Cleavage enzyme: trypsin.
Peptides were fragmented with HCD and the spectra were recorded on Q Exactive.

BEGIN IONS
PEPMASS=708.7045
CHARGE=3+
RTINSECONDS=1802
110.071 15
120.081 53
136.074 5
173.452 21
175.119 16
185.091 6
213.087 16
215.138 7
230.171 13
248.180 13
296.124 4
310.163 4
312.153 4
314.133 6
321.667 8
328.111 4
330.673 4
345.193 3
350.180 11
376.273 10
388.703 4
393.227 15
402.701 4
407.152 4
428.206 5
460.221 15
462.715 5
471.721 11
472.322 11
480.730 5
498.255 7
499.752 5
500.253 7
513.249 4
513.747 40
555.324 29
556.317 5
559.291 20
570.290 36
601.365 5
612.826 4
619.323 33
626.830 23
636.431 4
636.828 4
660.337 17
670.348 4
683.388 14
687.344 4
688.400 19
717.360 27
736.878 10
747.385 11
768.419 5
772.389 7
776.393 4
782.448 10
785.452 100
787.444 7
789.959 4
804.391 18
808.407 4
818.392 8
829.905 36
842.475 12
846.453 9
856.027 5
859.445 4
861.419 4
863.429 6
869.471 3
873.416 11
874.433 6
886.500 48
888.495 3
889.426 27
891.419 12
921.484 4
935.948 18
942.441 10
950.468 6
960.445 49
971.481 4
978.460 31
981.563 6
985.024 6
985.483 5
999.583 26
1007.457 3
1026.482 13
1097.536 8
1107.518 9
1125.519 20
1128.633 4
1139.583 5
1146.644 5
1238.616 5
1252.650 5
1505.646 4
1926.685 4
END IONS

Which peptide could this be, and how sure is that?
* [TMT6plex]-DDVTGSSSFLTPSEIAIR, 99%

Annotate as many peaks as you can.
y1 = 175.119 | y4 = 472.322 | y5 = 601.365 | y6 = 688.400 | y7 = 785.452 | y7 2+ = 393.227 | y8 = 886.500 | y9 = 999.583 | y10 = 1146.644 | b1 = 345.193 | b2 = 460.221 | b3 = 559.291 | b4 = 660.337 | b5 = 717.360 | b6 = 804.391 | b7 = 891.419 | b8 = 978.460 | b9 = 1125.519 | b10 = 1238.616 | y7-NH3 = 768.419 | y8-NH3 = 869.471 | y9-H2O = 981.563 | y10-H2O = 1128.633 | b7-H2O = 873.416 | b8-H2O = 960.445 | b9-H2O = 1107.518 | a6 = 776.393 | a7 = 863.429 | PS internal = 185.091 | LT internal = 215.138 | PSE-H2O internal = 296.124 | PSE internal = 314.133 | PSEIA internal = 498.255 | immonium F = 120.081 | tag ion = 230.171

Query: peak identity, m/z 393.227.
m/z 393.227 corresponds to y7 2+, i.e. the last 7 residues (PSEIAIR), charge 2+.

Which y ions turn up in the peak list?
y1, y4, y5, y6, y7, y8, y9 and y10.